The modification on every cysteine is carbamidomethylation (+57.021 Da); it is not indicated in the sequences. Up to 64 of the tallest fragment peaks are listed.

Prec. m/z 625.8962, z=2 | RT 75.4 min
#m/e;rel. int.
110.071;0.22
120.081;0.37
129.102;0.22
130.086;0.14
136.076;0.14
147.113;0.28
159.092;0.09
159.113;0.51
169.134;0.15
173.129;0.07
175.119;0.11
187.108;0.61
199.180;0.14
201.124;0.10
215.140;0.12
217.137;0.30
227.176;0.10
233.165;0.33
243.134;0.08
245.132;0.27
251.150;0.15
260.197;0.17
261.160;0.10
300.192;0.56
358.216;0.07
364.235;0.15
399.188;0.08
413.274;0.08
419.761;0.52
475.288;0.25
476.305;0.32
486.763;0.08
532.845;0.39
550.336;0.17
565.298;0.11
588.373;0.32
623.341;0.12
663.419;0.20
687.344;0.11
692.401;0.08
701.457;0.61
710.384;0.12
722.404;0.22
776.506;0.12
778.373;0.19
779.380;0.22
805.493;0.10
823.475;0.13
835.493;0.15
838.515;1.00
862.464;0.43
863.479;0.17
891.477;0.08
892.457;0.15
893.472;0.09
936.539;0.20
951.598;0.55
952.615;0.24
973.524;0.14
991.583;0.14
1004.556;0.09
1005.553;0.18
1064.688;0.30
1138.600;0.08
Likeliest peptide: SVILHLLSQLK [80%]; else SVILHLISQLK [15%]
Neutral mass: 1249.778 Da
Annotated peaks for the leading candidate: y1 = 147.113, y2 = 260.197, y4 = 475.288, y5 = 588.373, y6 = 701.457, y7 = 838.515, y7^2 = 419.761, y8 = 951.598, y8^2 = 476.305, y9 = 1064.688, y9^2 = 532.845, b2 = 187.108, b3 = 300.192, b4 = 413.274, b5 = 550.336, b6 = 663.419, b7 = 776.506, y1-H2O = 129.102, y1-NH3 = 130.086, a2 = 159.113, LS-CO internal = 173.129, IL-CO internal = 199.180, LS internal = 201.124, IL internal = 227.176, LH internal = 251.150, ILH internal = 364.235, immonium H = 110.071

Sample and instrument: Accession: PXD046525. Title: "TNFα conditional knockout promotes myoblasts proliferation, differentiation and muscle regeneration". The sample material stems from Mus musculus. Recorded for this sample: material: primary myoblasts; genotype: floxed control (Tnf flox); time: 2 days differentiation; extract: cytoplasmic protein fraction. The digesting enzyme was trypsin. Instrument = Orbitrap Exploris 480; fragmentation = HCD.